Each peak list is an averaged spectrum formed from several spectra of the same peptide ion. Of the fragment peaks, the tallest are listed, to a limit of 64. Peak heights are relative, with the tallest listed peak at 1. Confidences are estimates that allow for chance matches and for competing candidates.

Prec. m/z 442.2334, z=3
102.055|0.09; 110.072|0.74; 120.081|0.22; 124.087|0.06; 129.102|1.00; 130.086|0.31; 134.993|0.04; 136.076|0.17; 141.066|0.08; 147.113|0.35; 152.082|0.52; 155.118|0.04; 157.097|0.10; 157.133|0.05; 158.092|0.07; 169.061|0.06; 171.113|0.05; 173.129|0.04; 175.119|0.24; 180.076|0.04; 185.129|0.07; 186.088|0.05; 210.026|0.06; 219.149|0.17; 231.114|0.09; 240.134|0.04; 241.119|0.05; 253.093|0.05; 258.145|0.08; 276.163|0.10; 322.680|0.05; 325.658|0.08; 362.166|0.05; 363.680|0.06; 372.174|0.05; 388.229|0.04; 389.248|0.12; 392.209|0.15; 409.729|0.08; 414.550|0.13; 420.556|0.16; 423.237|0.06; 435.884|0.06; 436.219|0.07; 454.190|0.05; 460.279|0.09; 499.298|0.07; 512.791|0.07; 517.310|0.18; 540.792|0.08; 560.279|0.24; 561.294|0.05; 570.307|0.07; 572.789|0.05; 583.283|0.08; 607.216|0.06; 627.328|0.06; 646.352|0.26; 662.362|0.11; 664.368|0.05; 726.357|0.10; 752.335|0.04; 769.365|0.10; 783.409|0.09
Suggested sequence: ANDHEGLKALEK - 99%
Modified residues: none | Theoretical neutral mass: 1323.6783 Da | Order not shown by the fragments: H4-K8, A9-E11
Marked peaks: {"E immonium": 102.055, "H immonium": 110.072, "y1-H2O": 129.102, "y1-NH3": 130.086, "y1": 147.113, "a2": 158.092, "b2-NH3": 169.061, "b2": 186.088, "y2-H2O": 258.145, "y4": 460.279, "y9^2+": 512.791, "y10-H2O^2+": 561.294, "y10^2+": 570.307, "b6-NH3": 607.216, "y11^2+": 627.328}

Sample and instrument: In terms of species, the sample is from Escherichia coli. Fragmentation type: HCD.